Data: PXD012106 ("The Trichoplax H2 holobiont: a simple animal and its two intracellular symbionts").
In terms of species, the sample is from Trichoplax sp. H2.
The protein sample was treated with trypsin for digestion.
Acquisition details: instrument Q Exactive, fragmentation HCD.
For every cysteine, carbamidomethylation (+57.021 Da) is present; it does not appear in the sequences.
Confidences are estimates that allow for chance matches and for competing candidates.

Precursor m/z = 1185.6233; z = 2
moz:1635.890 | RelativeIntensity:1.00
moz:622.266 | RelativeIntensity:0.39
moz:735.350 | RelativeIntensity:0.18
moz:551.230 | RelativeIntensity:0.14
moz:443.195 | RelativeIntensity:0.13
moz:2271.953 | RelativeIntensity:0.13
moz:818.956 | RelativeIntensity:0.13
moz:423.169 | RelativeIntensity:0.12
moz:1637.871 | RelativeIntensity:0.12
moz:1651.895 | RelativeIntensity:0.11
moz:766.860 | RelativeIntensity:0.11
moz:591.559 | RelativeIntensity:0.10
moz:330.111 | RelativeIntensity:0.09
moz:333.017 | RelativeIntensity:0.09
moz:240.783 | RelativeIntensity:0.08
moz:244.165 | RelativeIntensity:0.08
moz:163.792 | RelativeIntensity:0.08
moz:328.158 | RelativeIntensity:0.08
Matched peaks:
ion	m/z
y2 +PK	244.165
y14	1635.890
b3 +M[+15.9949]FQ	423.169
b4 +Q	551.230
b5 +A	622.266
b6 +L	735.350
Interpretation: M[+15.9949]FQQALPPEVIQMIIEELPK [90%]
Mods: oxidation on M1; Chemical formula: C108H176N24O31S2; Monoisotopic mass: 2369.2375 Da; Error: -2.3 ppm; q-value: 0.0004; Protein: Translocase of outer mitochondrial membrane 20 (TRIADDRAFT_57314, B3RZ37); Residues: 112-131; Observed mass: 2369.232 Da; Order taken from the database: M1-Q3, P7-L18, P19-K20